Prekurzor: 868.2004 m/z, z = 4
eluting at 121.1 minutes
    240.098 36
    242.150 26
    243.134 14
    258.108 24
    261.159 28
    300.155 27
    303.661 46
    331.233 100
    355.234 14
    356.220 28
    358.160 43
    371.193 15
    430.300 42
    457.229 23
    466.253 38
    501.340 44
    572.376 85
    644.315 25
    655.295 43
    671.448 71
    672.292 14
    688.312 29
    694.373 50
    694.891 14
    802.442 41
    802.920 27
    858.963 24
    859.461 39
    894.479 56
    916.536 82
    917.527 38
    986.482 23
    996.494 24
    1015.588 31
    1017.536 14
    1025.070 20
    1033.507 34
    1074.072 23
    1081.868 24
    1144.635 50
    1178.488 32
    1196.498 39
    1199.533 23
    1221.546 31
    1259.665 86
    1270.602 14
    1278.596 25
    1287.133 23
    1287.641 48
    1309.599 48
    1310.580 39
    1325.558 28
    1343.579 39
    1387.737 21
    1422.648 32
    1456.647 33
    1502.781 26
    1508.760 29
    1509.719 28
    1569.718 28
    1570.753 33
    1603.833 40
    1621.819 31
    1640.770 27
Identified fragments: 331.233 (y3+ +LAK), 430.300 (y4+ +V), 501.340 (y5+ +A), 572.376 (y6+ +A), 671.448 (y7+ +V), 916.536 (y9+ +NM), 1015.588 (y10+ +V), 1144.635 (y11+ +E), 1259.665 (y12+ +D), 1387.737 (y13+ +K), 694.373 (y13++), 1502.781 (y14+ +D), 1603.833 (y15+ +T), 858.963 (y16++ +I), 894.479 (y17++ +A), 1081.868 (y29+++), 356.220 (b3+ +ILE), 1309.599 (b11+), 655.295 (b11++), 1422.648 (b12+ +I), 1569.718 (b13+ +F), 1033.507 (b18-NH3++), 240.098 (int(EQ-H2O)), 242.150 (int(VAA)), 243.134 (int(LE)), 258.108 (int(EQ)), 261.159 (int(IF)), 355.234 (int(AAVL)), 371.193 (int(LEQ)), 859.461 (y16++ iso1)
Best match: ILEQADVQHC[Carbamidomethyl]DIFIAITDKDEVNMVAAVLAK, 0.99
Mods: carbamidomethylation on C10; Chemical formula: C152H249N39O49S2; Calculated monoisotopic mass: 3468.7633 Da; Mass error: +2.7 ppm; Matched intensity: 56%; Bond coverage: 19 of 30; Source protein: Trk system potassium uptake protein TrkA (trkA, A0AAX1K2F9); Residues: 57-87; Species: Streptococcus mutans; Neutral mass: 3468.772 Da; Order not fixed by the main ion series: Q4-D11, N23-M24, L29-K31

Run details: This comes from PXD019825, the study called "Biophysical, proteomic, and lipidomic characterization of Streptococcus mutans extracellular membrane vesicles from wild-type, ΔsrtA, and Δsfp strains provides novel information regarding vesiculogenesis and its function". The sample was sourced from Streptococcus mutans serotype C. Sample details: material: cytoplasmic membrane; medium: Terleckyj defined medium; genotype: wild type. Cleavage enzyme: trypsin. Recorded on Q Exactive HF.